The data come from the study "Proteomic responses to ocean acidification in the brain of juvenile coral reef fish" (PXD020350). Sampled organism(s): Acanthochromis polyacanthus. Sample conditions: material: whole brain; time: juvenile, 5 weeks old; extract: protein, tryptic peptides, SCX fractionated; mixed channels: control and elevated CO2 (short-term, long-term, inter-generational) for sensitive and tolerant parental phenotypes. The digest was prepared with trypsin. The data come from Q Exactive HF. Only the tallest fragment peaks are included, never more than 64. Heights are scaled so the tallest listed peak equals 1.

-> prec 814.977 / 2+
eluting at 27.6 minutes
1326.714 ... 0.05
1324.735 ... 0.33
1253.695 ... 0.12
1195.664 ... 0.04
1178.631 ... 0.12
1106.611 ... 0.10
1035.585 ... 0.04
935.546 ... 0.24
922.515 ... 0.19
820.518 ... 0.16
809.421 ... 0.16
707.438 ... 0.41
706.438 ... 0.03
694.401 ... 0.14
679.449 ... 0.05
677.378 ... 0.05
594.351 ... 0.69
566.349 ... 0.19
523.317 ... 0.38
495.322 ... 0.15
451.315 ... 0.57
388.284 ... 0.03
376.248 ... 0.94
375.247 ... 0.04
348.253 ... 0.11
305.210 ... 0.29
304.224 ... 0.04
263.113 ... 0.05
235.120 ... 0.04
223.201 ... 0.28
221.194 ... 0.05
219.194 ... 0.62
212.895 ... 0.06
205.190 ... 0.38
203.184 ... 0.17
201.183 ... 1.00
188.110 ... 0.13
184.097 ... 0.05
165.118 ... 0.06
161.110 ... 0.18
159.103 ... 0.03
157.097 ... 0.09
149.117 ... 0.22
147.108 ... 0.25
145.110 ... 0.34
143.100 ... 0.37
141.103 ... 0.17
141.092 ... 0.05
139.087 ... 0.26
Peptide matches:
* [+304.2054]-AFAIIDQDK[+304.2054]	99%
PTMs: an iTRAQ 8-plex tag on the N-terminus and an iTRAQ 8-plex tag on K9
Monoisotopic mass: 1627.9395 Da
Intensity explained: 47%
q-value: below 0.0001
Protein match: Parvalbumin (A0A3Q1G135)
Location: 47-55
Protein's organism: Acanthochromis polyacanthus
Stretches of unproven order: none
Fragment assignments:
451.315: y1
566.349: y2
694.401: y3
809.421: y4
922.515: y5
1035.585: y6
1253.695: y8
376.248: b1
523.317: b2
594.351: b3
707.438: b4
820.518: b5
935.546: b6
1178.631: b8
677.378: y3-NH3
348.253: a1
495.322: a2
305.210: intact tag